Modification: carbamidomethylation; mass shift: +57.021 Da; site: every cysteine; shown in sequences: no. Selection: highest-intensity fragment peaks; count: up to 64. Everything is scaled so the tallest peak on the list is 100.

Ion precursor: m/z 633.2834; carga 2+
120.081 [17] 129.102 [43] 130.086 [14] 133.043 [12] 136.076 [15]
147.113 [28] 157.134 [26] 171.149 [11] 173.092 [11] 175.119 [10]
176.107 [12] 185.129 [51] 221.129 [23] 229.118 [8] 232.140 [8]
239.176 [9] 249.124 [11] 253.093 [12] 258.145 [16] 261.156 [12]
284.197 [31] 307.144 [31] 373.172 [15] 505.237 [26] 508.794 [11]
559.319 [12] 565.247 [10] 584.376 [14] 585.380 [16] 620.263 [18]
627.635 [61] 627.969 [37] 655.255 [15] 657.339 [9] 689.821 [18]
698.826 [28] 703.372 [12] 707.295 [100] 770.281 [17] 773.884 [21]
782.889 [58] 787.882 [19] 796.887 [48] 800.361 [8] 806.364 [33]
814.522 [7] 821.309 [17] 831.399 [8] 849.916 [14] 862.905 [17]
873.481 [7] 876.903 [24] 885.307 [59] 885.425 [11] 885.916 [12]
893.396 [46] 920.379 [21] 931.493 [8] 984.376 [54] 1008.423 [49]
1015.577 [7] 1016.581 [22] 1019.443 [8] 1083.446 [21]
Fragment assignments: y1 +R at 175.119, y2 +G at 232.140, y5 +SGE at 505.237, y6 +D at 620.263, y7 +S at 707.295, y8 +V at 806.364, y9 +S at 893.396, y10 +D at 1008.423, b3 +SGL at 258.145, b4 +D at 373.172
Best match: SGLDSVSDSGEGR
Assignment confidence: 0.99
Not ruled out: none
PTMs: none | Elemental formula: C48H80N16O24 | Intensity explained: 22% | Bond coverage: 8 of 12 | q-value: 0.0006 | Protein: LIM domain only 7 (Lmo7, A0AAQ4VMW3) | Organism: Mus musculus | Neutral mass: 1264.552 Da | Specificity: one end was not made by the enzyme

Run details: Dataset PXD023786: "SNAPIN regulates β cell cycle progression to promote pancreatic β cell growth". The analysed material came from Mus musculus. The sample: strain: Min6; material: pancreatic beta cell line cells; treatment: anti-Flag pull-down; extract: Flag immunoprecipitation eluate. Digestion was done with trypsin. Peptides were fragmented with HCD and the spectra were recorded on Orbitrap Fusion Lumos.